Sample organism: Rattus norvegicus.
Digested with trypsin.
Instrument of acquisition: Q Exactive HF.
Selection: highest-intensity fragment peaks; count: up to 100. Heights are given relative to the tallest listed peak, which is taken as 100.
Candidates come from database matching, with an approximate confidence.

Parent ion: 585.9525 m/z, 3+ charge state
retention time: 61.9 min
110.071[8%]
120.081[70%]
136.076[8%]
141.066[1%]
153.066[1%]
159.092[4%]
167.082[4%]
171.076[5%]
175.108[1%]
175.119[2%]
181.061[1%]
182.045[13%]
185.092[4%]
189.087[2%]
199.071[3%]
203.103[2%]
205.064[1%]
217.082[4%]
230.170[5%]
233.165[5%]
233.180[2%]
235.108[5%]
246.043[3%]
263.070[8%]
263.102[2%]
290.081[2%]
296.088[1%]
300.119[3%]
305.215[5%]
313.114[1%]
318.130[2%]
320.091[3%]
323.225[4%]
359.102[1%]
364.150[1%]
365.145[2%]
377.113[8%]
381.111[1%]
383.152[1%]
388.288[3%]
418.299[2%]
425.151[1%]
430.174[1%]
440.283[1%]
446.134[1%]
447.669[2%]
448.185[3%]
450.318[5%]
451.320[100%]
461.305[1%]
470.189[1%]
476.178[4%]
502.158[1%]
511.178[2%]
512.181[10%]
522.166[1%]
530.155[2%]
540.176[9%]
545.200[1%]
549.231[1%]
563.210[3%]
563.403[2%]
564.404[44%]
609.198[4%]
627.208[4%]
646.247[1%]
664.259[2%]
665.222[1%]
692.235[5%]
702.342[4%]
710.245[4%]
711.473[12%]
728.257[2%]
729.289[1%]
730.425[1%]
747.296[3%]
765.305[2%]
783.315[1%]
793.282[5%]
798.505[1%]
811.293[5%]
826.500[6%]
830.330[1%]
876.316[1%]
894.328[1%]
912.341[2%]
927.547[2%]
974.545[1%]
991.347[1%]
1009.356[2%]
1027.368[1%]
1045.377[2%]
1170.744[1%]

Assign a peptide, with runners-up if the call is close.
#1 DM(+15.99)GGYSTTTDFIK(+304.21), firm

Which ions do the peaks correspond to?
120.081 (imm. F); 136.076 (imm. Y); 171.076 (ST-18 internal); 175.108 (TT-28 internal); 185.092 (TT-18 internal); 189.087 (ST internal); 199.071 (b2-64); 203.103 (TT internal); 205.064 (M(+15.99)G internal); 217.082 (TD internal); 235.108 (DF-28 internal); 263.070 (b2); 263.102 (DF internal); 300.119 (TTD-18 internal); 305.215 (intact tag); 313.114 (b4-64); 318.130 (TTD internal); 320.091 (b3); 359.102 (b4-18); 364.150 (TDF internal); 365.145 (GGYS internal); 377.113 (b4); 425.151 (M(+15.99)GGY internal); 451.320 (y1); 476.178 (b5-64); 512.181 (a5); 522.166 (b5-18); 540.176 (b5); 563.210 (b6-64); 564.404 (y2); 609.198 (b6-18); 627.208 (b6); 664.259 (b7-64); 710.245 (b7-18); 711.473 (y3); 728.257 (b7); 765.305 (b8-64); 811.293 (b8-18); 826.500 (y4); 912.341 (b9-18); 927.547 (y5); 1027.368 (b10-18); 1045.377 (b10)

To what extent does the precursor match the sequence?
0.0 ppm, based on a calculated m/z of 585.9525.

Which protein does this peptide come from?
Isocitrate dehydrogenase [NAD] subunit beta, mitochondrial (Idh3B, Q68FX0), residues 362 to 374 (shared; other genes: 1).

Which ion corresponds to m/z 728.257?
m/z 728.257 represents b7, namely the first 7 residues (DMGGYST), charge 1+.